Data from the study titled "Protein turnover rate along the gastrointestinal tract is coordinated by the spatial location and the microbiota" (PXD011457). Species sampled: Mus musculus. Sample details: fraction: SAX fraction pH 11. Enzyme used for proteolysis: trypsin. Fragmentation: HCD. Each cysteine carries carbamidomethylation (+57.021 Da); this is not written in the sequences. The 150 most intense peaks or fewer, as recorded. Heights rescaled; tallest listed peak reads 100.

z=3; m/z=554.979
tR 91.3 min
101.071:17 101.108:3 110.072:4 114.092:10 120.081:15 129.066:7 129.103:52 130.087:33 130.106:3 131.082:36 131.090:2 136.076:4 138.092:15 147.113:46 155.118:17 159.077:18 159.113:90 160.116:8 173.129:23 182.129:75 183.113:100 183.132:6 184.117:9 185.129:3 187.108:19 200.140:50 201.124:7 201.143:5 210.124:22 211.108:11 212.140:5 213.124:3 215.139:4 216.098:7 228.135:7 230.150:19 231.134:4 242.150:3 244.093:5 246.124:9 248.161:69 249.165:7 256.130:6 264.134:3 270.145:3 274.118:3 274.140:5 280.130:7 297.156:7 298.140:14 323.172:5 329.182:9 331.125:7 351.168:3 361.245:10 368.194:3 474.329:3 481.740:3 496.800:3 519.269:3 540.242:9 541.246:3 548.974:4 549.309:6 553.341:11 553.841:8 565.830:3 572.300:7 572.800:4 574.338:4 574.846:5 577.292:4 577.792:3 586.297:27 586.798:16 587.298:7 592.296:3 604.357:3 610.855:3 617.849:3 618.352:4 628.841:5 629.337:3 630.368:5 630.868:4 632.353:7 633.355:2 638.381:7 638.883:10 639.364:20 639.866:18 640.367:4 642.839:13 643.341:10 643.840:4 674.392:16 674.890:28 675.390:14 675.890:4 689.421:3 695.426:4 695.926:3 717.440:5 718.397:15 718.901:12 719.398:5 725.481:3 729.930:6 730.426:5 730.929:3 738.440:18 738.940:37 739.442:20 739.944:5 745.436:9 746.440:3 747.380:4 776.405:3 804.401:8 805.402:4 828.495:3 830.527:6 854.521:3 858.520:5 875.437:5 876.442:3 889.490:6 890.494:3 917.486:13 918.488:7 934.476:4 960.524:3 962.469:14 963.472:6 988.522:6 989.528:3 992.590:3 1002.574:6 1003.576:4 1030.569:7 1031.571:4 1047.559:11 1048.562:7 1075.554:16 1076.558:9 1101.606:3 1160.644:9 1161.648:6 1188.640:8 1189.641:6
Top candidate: QVSAGDLFRSQLITK [99%]
Intensity explained: 42%; Backbone bonds with an ion: 11 of 14; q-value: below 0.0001; Protein match: Epiplakin (Eppk1, Q8R0W0); Organism: Mus musculus; Precursor neutral mass: 1661.915 Da; Order not shown by the fragments: Q1-V2, F8-R9, S10-Q11
Peak labels: [(101.071, "a1"), (101.108, "imm(K)"), (120.081, "imm(F)"), (129.103, "y1-H2O"), (130.087, "y1-NH3"), (130.106, "y1-H2O isotope"), (131.090, "y1-NH3 isotope"), (147.113, "y1"), (200.140, "a2"), (201.143, "a2 isotope"), (210.124, "b2-H2O"), (211.108, "b2-NH3"), (216.098, "internal SAG"), (228.135, "b2"), (230.150, "y2-H2O"), (231.134, "y2-NH3"), (244.093, "internal AGD"), (248.161, "y2"), (249.165, "y2 isotope"), (297.156, "b3-H2O"), (298.140, "b3-NH3"), (329.182, "internal SQL"), (331.125, "internal SAGD"), (361.245, "y3"), (368.194, "b4-H2O"), (474.329, "y4"), (496.800, "y8++"), (519.269, "internal FRSQ"), (540.242, "b6-H2O"), (541.246, "b6-H2O isotope"), (548.974, "parent-H2O+++"), (549.309, "parent-H2O+++ isotope"), (553.341, "y9++"), (553.841, "y9++ isotope"), (586.297, "b11-H2O++"), (586.798, "b11-H2O++ isotope"), (587.298, "b11-H2O++ 2nd isotope"), (610.855, "y10++"), (639.364, "y11++"), (639.866, "y11++ isotope"), (640.367, "y11++ 2nd isotope"), (642.839, "b12-H2O++"), (643.341, "b12-H2O++ isotope"), (643.840, "b12-H2O++ 2nd isotope"), (674.890, "y12++"), (675.390, "y12++ isotope"), (675.890, "y12++ 2nd isotope"), (689.421, "y6"), (718.397, "y13++"), (718.901, "y13++ isotope"), (719.398, "y13++ 2nd isotope"), (828.495, "y7-NH3"), (992.590, "y8")]